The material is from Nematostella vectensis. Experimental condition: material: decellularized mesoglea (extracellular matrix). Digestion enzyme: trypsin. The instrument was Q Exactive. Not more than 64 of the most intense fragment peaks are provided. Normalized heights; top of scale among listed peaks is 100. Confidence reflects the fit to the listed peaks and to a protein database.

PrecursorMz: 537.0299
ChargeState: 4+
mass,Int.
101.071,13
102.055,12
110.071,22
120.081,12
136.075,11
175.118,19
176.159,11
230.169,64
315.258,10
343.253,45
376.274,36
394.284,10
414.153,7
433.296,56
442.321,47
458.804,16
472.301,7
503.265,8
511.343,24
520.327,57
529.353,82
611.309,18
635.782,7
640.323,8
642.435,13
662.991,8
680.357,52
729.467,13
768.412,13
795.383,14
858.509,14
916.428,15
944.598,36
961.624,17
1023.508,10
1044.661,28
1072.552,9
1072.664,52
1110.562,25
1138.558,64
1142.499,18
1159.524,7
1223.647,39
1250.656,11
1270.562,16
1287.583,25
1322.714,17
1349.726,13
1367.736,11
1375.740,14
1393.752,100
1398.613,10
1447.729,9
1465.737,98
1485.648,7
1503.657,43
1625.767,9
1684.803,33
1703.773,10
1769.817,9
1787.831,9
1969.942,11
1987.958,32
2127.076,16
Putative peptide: unassigned